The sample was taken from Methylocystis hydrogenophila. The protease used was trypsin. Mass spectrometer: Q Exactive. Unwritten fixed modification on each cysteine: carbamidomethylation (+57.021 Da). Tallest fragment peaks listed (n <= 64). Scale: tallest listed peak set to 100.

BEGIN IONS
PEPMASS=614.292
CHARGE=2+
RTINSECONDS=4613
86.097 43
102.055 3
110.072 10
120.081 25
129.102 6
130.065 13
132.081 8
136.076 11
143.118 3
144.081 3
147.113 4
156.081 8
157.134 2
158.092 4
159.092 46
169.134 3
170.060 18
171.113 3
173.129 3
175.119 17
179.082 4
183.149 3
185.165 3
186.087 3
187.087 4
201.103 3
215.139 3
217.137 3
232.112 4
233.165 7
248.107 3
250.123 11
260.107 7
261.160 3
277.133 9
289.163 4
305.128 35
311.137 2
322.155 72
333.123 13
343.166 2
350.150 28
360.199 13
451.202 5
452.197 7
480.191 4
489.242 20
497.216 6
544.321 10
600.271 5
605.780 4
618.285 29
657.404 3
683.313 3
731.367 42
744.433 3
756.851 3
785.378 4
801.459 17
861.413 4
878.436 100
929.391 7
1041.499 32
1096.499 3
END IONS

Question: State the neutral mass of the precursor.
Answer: M = (m/z − 1.00728) × 2 = 1226.569 Da.

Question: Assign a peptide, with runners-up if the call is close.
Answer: WYFLEEANR (99%)

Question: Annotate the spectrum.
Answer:
86.10 L/I immonium
102.06 E immonium
120.08 F immonium
136.08 Y immonium
158.09 y1-NH3
159.09 W immonium
175.12 y1
186.09 int(AN)
233.17 int(FL-CO)
261.16 int(FL)
289.16 y2
311.14 int(YF)
322.16 a2
350.15 b2
360.20 y3
489.24 y4
497.22 b3
600.27 y5-H2O
605.78 precursor-NH3^2
618.29 y5
731.37 y6
861.41 y7-NH3
878.44 y7
1041.50 y8

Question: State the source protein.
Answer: YchJ family protein (F7D13_05500, A0ABX6EFI1, Methylocystis rosea), residues 130 to 138; it is shared, with other genes numbering 1.

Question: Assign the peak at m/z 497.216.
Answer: m/z 497.216: b3, the first 3 residues (WYF), charge 1+.